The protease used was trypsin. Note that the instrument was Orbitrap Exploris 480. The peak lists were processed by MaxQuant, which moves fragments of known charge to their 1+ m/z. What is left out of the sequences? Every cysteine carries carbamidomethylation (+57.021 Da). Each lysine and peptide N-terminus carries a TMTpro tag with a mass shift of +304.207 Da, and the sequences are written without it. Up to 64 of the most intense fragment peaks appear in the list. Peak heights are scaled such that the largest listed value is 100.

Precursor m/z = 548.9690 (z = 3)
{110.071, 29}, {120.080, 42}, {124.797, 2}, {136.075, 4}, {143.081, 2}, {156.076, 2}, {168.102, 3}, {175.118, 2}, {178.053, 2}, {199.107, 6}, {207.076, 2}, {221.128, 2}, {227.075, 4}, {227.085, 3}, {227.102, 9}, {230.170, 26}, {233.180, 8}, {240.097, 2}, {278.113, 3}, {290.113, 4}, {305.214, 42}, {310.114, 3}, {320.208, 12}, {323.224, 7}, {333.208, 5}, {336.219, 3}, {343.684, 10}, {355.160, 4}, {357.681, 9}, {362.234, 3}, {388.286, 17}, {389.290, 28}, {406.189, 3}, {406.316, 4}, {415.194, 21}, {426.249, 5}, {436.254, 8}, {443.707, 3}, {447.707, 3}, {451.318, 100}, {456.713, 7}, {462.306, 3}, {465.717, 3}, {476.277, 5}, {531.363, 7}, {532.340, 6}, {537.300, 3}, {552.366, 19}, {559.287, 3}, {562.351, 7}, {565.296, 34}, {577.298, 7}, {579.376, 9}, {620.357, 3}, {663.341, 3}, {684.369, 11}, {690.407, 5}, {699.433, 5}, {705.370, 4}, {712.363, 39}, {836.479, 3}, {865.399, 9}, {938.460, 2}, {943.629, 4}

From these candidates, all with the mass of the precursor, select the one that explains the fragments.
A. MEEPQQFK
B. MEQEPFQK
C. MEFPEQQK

Choose C, MEFPEQQK.

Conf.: very strong, 99%
Annotated peaks: 451.32 (y1+), 120.08 (F immonium), 305.21 (cleaved tag), 712.36 (b3+), 565.30 (b2+), 684.37 (a3+), 579.38 (y2+), 227.10 (int PE), 436.25 (b1+), 562.35 (y2-NH3+), 199.11 (int PE-CO), 690.41 (y3-NH3+), 355.16 (int PEQ), 537.30 (a2+), 836.48 (y4+), 938.46 (b5+)